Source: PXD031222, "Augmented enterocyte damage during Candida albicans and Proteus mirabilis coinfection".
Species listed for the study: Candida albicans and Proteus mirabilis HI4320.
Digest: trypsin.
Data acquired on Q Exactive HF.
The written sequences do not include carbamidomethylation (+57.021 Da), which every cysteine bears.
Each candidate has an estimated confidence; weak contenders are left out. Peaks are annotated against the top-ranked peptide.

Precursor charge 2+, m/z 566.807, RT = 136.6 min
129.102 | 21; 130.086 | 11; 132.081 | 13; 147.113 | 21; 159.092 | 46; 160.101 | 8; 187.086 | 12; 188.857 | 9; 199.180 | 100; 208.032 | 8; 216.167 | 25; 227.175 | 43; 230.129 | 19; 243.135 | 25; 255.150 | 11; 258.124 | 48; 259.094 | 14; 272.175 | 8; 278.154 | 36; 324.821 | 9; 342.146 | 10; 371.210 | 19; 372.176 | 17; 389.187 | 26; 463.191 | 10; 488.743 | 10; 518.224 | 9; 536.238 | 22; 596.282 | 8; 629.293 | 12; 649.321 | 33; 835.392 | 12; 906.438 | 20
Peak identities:
147.113	y1 +K
278.154	y2 +M
536.238	y4 +EE
649.321	y5 +L
906.438	y7 +AW
227.175	b2 +LL
129.102	y1-H2O
130.086	y1-NH3
389.187	y3-H2O
518.224	y4-H2O
199.180	a2
230.129	internal AW-CO
243.135	internal LE
258.124	internal AW
259.094	internal EE
371.210	internal LAW
372.176	internal LEE
159.092	W immonium
Suggested sequence: LLAWLEEMK 0.99
Modified residues: none; Formula: C53H85N11O14S; Explained intensity: 76%; Backbone bonds with an ion: 5 of 8; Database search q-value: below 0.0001; Neutral mass: 1131.599 Da; Order taken from the database: A3-W4